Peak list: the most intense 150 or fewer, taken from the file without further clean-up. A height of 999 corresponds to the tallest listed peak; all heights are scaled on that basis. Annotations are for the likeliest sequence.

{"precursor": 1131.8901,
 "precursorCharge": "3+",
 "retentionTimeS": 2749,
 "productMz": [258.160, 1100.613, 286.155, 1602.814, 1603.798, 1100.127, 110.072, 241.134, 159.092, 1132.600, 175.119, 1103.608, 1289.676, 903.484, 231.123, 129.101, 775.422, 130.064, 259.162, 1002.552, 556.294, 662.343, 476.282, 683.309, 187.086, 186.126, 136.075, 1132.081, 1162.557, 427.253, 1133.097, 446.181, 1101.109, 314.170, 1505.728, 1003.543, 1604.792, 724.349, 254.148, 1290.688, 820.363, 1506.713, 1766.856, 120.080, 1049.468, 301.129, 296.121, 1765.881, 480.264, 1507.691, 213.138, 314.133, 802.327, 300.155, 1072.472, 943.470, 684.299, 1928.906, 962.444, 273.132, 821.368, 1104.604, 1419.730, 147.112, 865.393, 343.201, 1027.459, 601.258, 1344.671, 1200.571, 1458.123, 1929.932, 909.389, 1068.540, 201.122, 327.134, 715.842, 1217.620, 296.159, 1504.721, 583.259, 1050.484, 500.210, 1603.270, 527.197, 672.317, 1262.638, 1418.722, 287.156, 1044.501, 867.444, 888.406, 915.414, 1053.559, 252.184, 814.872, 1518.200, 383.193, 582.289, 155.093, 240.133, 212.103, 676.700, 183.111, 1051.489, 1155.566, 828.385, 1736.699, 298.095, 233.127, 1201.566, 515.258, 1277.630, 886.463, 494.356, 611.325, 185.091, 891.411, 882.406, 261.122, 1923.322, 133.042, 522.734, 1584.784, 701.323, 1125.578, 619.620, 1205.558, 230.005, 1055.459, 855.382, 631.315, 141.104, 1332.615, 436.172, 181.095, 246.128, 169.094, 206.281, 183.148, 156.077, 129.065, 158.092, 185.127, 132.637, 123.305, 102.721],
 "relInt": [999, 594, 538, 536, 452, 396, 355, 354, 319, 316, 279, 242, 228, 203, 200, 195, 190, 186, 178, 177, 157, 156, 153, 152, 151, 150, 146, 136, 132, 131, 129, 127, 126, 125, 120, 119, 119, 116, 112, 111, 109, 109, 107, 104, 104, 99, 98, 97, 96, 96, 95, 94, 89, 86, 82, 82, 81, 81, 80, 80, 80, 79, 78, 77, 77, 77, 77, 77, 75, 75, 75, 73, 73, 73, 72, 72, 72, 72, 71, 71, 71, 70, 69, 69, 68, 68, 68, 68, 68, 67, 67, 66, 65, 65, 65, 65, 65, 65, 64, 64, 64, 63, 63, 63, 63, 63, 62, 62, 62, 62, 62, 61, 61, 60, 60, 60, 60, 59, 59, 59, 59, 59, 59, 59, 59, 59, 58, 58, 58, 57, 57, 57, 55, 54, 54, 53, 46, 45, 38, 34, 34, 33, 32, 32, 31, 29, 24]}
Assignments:
y1 +R 175.119
y4 +LTS 476.282
y6 +GE 662.343
y7 +L 775.422
y8 +Q 903.484
y9 +V 1002.552
y10 +T 1103.608
y11 +W 1289.676
y12 +E 1418.722
y13 +S 1505.728
y14 +P 1602.814
y15 +Y 1765.881
y16 +Y 1928.906
b2 +WV 286.155
b10 1200.571
y1-NH3 158.092
y8-NH3 886.463
y14-H2O 1584.784
b12-H2O(2+) 724.349
b25-NH3(2+) 1507.691
a2 258.160
int. PSE-H2O 296.121
int. LGE 300.155
int. PSE 314.133
int. PSEW 500.210
int. WTVQ 515.258
int. PSEWT 601.258
imm. H 110.072
imm. F 120.080
imm. C(cam) 133.042
imm. Y 136.075
imm. W 159.092
a2 13C 259.162
b2 13C 287.156
y10 13C 1104.604
b10 13C 1201.566
y11 13C 1290.688
y12 13C 1419.730
Assignment: WVLSAAHC(cam)FQKHYYPSEWTVQLGELTSR
ID confidence: 0.99
Also possible: nothing close
Theoretical neutral mass: 3392.6401 Da
Share of listed intensity explained: 39%
Neutral mass: 3392.648 Da
Residues the ladder does not order: W1-V2, L3-Q10, K11-H12, G23-E24, L25-S27

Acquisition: Recorded for this sample: run type: standard. The fragments were produced by HCD. Origin: chemical peptide synthesis.